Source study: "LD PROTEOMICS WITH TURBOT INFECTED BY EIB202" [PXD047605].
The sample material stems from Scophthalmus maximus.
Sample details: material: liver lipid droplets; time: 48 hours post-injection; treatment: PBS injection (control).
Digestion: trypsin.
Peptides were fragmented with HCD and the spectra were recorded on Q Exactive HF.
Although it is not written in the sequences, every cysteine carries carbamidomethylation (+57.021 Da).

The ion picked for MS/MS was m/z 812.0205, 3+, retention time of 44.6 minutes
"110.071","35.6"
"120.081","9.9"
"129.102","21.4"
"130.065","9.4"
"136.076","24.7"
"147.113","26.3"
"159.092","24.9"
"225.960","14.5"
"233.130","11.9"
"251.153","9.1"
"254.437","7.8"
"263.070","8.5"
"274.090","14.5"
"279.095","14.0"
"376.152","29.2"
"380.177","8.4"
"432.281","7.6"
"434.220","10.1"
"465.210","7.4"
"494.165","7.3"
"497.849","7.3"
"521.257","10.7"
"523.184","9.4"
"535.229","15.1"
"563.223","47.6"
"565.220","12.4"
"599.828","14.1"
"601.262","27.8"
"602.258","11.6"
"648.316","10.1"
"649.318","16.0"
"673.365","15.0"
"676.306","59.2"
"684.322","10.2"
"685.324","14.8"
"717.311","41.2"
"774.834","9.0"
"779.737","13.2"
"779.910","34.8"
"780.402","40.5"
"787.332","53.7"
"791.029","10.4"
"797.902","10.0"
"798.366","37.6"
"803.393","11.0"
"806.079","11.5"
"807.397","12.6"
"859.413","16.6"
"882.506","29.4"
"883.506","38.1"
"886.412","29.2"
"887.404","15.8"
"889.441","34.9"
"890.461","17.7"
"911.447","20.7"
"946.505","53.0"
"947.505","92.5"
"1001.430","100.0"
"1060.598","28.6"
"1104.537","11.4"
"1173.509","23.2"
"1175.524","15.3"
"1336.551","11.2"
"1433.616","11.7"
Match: RVDDDWVDPYDM[+15.9949]INYDASTK 99%
Mods: oxidation on M12 | Matched intensity: 38% | Bond coverage: 11 of 19
Annotated peaks:
"110.071","35.6" unknown
"120.081","9.9" b2-NH3(2+)
"129.102","21.4" y1-H2O
"130.065","9.4" unknown
"136.076","24.7" imm. Y
"147.113","26.3" y1
"159.092","24.9" y3-H2O(2+)
"225.960","14.5" unknown
"233.130","11.9" unknown
"251.153","9.1" unknown
"254.437","7.8" unknown
"263.070","8.5" unknown
"274.090","14.5" unknown
"279.095","14.0" unknown
"376.152","29.2" int DPY
"380.177","8.4" unknown
"432.281","7.6" unknown
"434.220","10.1" unknown
"465.210","7.4" unknown
"494.165","7.3" unknown
"497.849","7.3" unknown
"521.257","10.7" y5
"523.184","9.4" int PYDM[+15.9949]
"535.229","15.1" unknown
"563.223","47.6" unknown
"565.220","12.4" unknown
"599.828","14.1" unknown
"601.262","27.8" b5
"602.258","11.6" unknown
"648.316","10.1" unknown
"649.318","16.0" unknown
"673.365","15.0" unknown
"676.306","59.2" unknown
"684.322","10.2" y6
"685.324","14.8" unknown
"717.311","41.2" y12(2+)
"774.834","9.0" y13(2+)
"779.737","13.2" unknown
"779.910","34.8" unknown
"780.402","40.5" unknown
"787.332","53.7" b6
"791.029","10.4" unknown
"797.902","10.0" unknown
"798.366","37.6" y7
"803.393","11.0" unknown
"806.079","11.5" unknown
"807.397","12.6" unknown
"859.413","16.6" unknown
"882.506","29.4" unknown
"883.506","38.1" unknown
"886.412","29.2" b7
"887.404","15.8" unknown
"889.441","34.9" unknown
"890.461","17.7" unknown
"911.447","20.7" y8
"946.505","53.0" unknown
"947.505","92.5" unknown
"1001.430","100.0" b8
"1060.598","28.6" unknown
"1104.537","11.4" unknown
"1173.509","23.2" y10
"1175.524","15.3" unknown
"1336.551","11.2" y11
"1433.616","11.7" y12
Further peaks fit a co-eluting peptide: DYFHLPAQAM[+15.9949]VSVK, charge 2, m/z 811.41; its peaks: b2 (279.10), y4 (432.28), b4 (563.22), b5 (676.31), y9 (946.51)